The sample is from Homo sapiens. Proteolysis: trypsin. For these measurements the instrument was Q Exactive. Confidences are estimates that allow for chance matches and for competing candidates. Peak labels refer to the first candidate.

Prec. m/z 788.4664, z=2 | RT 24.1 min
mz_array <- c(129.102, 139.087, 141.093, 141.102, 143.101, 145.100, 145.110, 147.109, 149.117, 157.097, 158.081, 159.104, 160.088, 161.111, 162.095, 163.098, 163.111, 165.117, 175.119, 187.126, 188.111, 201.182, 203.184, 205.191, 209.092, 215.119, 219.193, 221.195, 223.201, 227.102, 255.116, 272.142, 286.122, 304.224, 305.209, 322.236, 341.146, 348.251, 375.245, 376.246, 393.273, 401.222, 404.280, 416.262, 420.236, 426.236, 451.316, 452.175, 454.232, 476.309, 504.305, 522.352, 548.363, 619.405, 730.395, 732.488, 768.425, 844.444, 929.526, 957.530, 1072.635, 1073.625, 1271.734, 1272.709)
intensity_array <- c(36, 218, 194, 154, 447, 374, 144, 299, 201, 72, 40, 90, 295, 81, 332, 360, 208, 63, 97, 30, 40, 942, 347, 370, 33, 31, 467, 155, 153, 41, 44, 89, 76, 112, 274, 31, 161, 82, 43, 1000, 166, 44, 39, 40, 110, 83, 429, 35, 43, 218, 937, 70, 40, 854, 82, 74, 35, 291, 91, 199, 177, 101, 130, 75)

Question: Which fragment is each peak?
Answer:
- 451.32: y(1)
- 522.35: y(2)
- 619.41: y(3)
- 732.49: y(4)
- 1072.64: y(7)
- 376.25: b(1)
- 504.31: b(2)
- 730.40: b(4)
- 844.44: b(5)
- 957.53: b(6)
- 348.25: a(1)
- 476.31: a(2)
- 929.53: a(6)
- 341.15: int(PEN)
- 305.21: tag ion

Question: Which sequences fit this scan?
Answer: [+304.2054]-AQPENIPAK[+304.2054] [0.99]